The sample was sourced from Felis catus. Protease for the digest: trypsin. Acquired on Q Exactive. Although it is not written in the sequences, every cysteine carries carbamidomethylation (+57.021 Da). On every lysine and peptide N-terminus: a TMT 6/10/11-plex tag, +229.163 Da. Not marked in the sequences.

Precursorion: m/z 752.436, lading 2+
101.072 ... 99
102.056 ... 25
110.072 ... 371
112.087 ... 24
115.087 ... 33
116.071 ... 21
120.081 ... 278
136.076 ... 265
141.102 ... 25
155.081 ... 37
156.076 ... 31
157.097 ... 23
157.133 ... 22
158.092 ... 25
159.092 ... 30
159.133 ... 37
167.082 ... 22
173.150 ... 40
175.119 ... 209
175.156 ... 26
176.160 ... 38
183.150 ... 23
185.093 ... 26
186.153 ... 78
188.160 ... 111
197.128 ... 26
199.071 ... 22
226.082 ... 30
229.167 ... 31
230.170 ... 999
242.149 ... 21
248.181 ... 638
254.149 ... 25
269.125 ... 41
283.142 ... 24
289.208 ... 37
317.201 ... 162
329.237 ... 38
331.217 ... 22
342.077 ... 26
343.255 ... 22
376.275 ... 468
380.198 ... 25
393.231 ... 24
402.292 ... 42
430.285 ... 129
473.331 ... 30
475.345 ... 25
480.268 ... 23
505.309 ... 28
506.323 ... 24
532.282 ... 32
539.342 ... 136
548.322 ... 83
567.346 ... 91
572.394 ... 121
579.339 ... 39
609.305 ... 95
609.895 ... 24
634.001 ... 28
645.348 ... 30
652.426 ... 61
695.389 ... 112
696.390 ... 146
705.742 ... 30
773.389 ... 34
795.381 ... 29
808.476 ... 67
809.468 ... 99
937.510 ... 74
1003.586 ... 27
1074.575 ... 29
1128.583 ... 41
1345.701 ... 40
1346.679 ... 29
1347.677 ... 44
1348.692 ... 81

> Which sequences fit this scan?
SLHELFGDK
Assignment confidence: confident

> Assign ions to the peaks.
y1 (376.275) | y3 (548.322) | y4 (695.389) | y5 (808.476) | y6 (937.510) | y7 (1074.575) | b1 (317.201) | b2 (430.285) | b3 (567.346) | b4 (696.390) | b5 (809.468) | b8 (1128.583) | a1 (289.208) | a2 (402.292) | a3 (539.342) | immonium E (102.056) | immonium H (110.072) | immonium F (120.081) | whole tag (230.170)

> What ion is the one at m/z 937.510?
The peak at m/z 937.510 comes from y6, that is, the last 6 residues (ELFGDK), charge 1+.

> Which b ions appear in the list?
b1, b2, b3, b4, b5 and b8.

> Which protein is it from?
Albumin (ALB, A0ABI7XGQ1), residues 89 to 97.